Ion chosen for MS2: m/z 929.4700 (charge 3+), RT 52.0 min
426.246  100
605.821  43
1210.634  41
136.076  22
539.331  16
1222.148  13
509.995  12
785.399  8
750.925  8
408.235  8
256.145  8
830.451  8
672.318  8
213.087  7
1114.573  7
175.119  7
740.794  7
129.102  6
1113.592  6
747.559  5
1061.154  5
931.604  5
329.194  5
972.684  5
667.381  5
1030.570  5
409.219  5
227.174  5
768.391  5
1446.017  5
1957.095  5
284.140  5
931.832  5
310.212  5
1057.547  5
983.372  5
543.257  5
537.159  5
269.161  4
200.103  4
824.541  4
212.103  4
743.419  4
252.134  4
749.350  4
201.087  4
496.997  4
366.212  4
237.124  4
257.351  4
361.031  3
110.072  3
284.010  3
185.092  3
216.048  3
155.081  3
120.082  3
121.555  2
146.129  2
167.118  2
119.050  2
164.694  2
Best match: ILTYLGQSAAEAQ[Deamidated]TQPPWYQLPPGR
Assignment confidence: very weak, 25%
Alternative assignments: ILTYLGQ[Deamidated]SAAEAQTQPPWYQLPPGR, very weak, 25%; ILTYLGQSAAEAQTQ[Deamidated]PPWYQLPPGR, very weak, 25%; ILTYLGQSAAEAQTQPPWYQLPPGR with an M+1 precursor, very weak, 15%
Source protein: Leukocyte receptor cluster member 1 (LENG1, Q96BZ8)
Protein's organism: Homo sapiens
Neutral mass: 2785.388 Da
Marked peaks, assuming the first: 175.12 y1 +R, 329.19 y3 +PG, 426.25 y4 +P, 539.33 y5 +L, 667.38 y6 +Q, 830.45 y7 +Y, 1113.59 y9 +PW, 1210.63 y10 +P, 605.82 y10^2+, 227.17 b2 +IL, 408.24 y4-H2O, 409.22 y4-NH3, 310.21 b3-H2O, 155.08 internal PG, 201.09 internal AE, 252.13 internal PPG, 256.15 internal PW-CO, 284.14 internal PW, 785.40 internal PPWYQL, 136.08 immonium Y

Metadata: Sampled organism(s): Homo sapiens. The data were collected using HCD fragmentation.